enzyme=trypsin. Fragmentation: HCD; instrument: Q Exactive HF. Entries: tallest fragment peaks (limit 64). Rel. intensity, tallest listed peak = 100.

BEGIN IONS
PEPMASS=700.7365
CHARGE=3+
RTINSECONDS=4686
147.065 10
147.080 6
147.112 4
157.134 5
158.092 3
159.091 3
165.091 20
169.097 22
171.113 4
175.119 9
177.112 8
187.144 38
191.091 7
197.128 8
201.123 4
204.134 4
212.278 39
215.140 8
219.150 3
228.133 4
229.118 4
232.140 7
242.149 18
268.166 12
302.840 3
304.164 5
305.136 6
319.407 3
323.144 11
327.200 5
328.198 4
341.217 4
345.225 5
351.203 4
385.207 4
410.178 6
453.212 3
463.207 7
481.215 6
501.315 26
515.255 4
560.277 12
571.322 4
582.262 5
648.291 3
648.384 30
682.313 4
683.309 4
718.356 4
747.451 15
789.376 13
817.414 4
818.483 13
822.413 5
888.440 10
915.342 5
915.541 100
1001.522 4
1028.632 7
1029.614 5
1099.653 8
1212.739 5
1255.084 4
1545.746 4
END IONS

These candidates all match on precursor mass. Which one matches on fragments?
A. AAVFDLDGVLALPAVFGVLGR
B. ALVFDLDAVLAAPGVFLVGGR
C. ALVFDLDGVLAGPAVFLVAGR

Candidate A.

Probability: 99%
Peak assignments:
- 175.119: y1
- 232.140: y2
- 345.225: y3
- 501.315: y5
- 648.384: y6
- 747.451: y7
- 818.483: y8
- 915.541: y9
- 1028.632: y10
- 1099.653: y11
- 1212.739: y12
- 242.149: b3
- 789.376: b8
- 888.440: b9
- 1001.522: b10
- 158.092: y1-NH3
- 328.198: y3-NH3
- 169.097: internal PA
- 171.113: internal AV
- 201.123: internal DL-CO
- 229.118: internal DL
- 268.166: internal PAV
- 304.164: internal VFG
- 327.200: internal GVLG
- 341.217: internal GVLA
- 385.207: internal LDGV
- 571.322: internal PAVFGV